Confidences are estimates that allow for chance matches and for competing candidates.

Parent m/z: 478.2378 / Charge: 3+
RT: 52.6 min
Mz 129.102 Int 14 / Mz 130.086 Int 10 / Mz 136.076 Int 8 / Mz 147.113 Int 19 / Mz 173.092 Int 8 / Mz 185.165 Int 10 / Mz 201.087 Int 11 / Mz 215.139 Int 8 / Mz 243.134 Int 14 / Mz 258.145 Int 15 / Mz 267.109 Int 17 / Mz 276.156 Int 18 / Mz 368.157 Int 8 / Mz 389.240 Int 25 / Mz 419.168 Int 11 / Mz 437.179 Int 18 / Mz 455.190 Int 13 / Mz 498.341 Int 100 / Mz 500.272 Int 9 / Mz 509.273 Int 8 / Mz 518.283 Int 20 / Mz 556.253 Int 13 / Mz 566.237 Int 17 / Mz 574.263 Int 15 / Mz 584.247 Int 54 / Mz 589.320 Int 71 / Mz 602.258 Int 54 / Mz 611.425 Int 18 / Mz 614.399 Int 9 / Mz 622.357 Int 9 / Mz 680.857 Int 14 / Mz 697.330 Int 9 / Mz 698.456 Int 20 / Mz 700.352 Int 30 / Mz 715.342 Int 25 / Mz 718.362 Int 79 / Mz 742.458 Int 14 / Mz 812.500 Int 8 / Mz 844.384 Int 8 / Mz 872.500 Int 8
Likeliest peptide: EHTSFLEAELEK (99%)
Chemical formula: C63H97N15O23
Theoretical neutral mass: 1431.6882 Da
Intensity explained: 68%
Measured neutral mass: 1431.692 Da
Identified fragments: y1-H2O (129.102) | y1-NH3 (130.086) | y1 (147.113) | int. EA-CO (173.092) | int. EA (201.087) | int. LE-CO (215.139) | int. LE (243.134) | y2-H2O (258.145) | b2 (267.109) | y2 (276.156) | b3 (368.157) | y3 (389.240) | b4-H2O (437.179) | b4 (455.190) | y4-H2O (500.272) | y4 (518.283) | a5 (574.263) | b5-H2O (584.247) | y5 (589.320) | b5 (602.258) | b6-H2O (697.330) | y6-H2O (700.352) | b6 (715.342) | y6 (718.362) | b7 (844.384)
Looks chimeric with: GSNSLPLLR, charge 2, m/z 478.78; its peaks: y4 (498.341) | y5 (611.425) | y6 (698.456) | y7 (812.500)

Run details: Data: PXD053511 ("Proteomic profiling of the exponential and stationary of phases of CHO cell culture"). Source species: Cricetulus griseus. Sample conditions: strain: CHO-K1GS (non-antibody producing); material: cell pellet; medium: CD FortiCHO with 4 mM L-glutamine; treatment: cycloheximide before harvest; dose: 100 µg/ml for 5 min; time: 96 h (exponential phase). The peptides come from proteins digested with trypsin. Acquired on Orbitrap Eclipse with HCD.